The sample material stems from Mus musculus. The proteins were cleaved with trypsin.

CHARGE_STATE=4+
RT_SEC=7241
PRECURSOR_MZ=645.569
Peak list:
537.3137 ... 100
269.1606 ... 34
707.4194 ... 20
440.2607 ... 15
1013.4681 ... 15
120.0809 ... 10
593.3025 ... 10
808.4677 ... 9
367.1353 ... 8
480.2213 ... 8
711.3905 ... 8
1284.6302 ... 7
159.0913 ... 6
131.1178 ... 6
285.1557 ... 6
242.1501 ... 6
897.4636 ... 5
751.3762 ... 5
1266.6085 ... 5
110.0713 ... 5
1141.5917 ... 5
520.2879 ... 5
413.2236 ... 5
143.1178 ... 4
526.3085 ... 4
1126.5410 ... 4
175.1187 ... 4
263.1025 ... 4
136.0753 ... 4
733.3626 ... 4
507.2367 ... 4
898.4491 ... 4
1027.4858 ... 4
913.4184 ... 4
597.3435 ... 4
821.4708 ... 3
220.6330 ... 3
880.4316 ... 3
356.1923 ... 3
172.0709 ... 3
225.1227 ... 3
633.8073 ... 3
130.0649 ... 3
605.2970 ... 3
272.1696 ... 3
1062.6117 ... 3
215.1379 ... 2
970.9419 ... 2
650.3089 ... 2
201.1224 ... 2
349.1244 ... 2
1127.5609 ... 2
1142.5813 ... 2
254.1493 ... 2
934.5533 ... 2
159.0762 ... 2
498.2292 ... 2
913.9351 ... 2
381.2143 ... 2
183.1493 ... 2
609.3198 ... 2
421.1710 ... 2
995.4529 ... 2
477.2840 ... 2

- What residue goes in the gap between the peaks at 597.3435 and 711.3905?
  Measured gap 114.0470 versus residue mass 114.0429: a match to asparagine (N).

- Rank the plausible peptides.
  LQNGLLDC[+57.0215]ASHTQPFWNALTHR
Est. probability: 99%

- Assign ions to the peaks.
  [(120.0809, "immonium F"), (711.3905, "y6"), (159.0913, "immonium W"), (242.1501, "b2"), (897.4636, "y7"), (110.0713, "immonium H"), (1141.5917, "y9"), (413.2236, "y3"), (526.3085, "b5"), (175.1187, "y1"), (1027.4858, "b18^2"), (913.4184, "y15^2"), (597.3435, "y5"), (880.4316, "y7-NH3"), (356.1923, "b3"), (225.1227, "b2-NH3"), (605.2970, "b11^2"), (970.9419, "y16^2")]
Likely co-fragmented peptide: DNHLLGTFDLTGIPPAPR (3+), giving y2 272.1696, b3 367.1353, y4 440.2607, b4 480.2213, y5 537.3137, b5 593.3025, y7 707.4194, b7 751.3762, y8 808.4677, b9 1013.4681